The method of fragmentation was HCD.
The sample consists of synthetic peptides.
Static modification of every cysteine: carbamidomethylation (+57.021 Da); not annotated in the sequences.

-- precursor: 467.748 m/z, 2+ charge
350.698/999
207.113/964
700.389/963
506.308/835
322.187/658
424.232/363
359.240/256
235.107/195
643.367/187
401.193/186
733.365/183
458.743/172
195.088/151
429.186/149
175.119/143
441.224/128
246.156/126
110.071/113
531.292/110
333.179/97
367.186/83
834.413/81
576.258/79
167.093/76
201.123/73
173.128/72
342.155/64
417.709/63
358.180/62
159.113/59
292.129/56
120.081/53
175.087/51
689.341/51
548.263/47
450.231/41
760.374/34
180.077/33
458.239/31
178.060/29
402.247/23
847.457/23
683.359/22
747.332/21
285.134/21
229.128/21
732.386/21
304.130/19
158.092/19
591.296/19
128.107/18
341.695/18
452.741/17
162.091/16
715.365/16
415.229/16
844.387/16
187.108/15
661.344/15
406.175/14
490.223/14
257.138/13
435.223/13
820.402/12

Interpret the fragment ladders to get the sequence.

The uncharged mass of the precursor at m/z 467.748 (2+) is 933.481 Da.

y series, reading in from the C-terminus, initial value water plus a proton (19.018):
y1 175.119: +156.101 = R
y2 246.156: +71.037 = A
y3 359.240: +113.084 = L/I
y4 506.308: +147.068 = F
y5 643.367: +137.059 = H
y6 700.389: +57.022 = G
y7 847.457: +147.068 = F
Gap from the last y ion to MH+: 87.03 = S

For the b series, read from the N-terminus and start from a proton (1.007):
b2 235.107: +234.100 = tentatively A + Y, or F + S, or H + P, order unknown
b3 292.129: +57.022 = G
b4 429.186: +137.057 = H
b5 576.258: +147.072 = F
b6 689.341: +113.083 = L/I
b7 760.374: +71.033 = A
Step from the last b ion to MH+ less water: 156.10 = R

matched_peptide = SFGHFIAR; calculated_mass = 933.482 Da. Caveat: nothing in these steps tells L from I.

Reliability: high
Peaks accounted for: imm(H) (110.071); imm(F) (120.081); y(1)-NH3 (158.092); int GH-CO (167.093); y(1) (175.119); int GH (195.088); a(2) (207.113); y(2)-NH3 (229.128); b(2) (235.107); y(2) (246.156); int HF-CO (257.138); int HF (285.134); b(3) (292.129); y(5) 2+ (322.187); int FGH (342.155); y(6) 2+ (350.698); y(3) (359.240); a(4) (401.193); y(7) 2+ (424.232); b(4) (429.186); p-H2O 2+ (458.743); y(4) (506.308); a(5) (548.263); b(5) (576.258); y(5) (643.367); a(6) (661.344); y(6)-NH3 (683.359); b(6) (689.341); y(6) (700.389); a(7) (732.386); b(7) (760.374); y(7) (847.457)